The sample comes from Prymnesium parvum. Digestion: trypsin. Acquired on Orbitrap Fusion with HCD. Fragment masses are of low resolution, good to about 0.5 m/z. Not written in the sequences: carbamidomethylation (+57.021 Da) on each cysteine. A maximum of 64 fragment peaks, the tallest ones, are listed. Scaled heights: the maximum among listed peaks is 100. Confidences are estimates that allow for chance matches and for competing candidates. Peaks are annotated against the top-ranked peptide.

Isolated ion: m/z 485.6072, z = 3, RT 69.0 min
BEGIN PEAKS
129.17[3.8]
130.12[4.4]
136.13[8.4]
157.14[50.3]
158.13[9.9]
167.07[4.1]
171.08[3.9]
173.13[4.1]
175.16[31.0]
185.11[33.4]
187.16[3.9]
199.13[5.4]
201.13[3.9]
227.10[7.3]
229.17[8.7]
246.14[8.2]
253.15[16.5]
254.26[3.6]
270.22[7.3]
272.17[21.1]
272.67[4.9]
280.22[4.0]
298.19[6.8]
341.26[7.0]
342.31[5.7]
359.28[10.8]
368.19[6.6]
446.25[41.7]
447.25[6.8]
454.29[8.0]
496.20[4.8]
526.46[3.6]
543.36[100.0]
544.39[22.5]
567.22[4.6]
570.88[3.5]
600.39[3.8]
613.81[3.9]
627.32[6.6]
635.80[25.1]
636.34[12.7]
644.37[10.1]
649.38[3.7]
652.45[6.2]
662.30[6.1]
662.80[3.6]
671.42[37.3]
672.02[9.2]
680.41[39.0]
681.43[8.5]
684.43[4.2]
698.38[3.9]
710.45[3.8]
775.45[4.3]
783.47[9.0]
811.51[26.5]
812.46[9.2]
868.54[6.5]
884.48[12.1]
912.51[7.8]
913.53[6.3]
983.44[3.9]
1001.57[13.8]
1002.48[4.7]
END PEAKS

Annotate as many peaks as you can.
ion	m/z
y1 +R	175.16
y2 +A	246.14
y3 +L	359.28
y4 +S	446.25
y5 +P	543.36
y5^2+	272.17
y6 +T	644.37
y7 +M	775.45
y9 +PE	1001.57
y11^2+ +LR	635.80
y12^2+ +A	671.42
b2 +LA	185.11
b3 +L	298.19
b4 +R	454.29
b6 +PE	680.41
b7 +M	811.51
b8 +T	912.51
y2-NH3	229.17
b3-H2O	280.22
a3	270.22
a7	783.47
a8	884.48
a2 or y1-H2O	157.14
y4 M+1	447.25
y5 M+1	544.39
b6 M+1	681.43
b7 M+1	812.46
y9 M+1	1002.48

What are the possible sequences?
LALRPEMTPSLAR
Assignment confidence: almost certain, 99%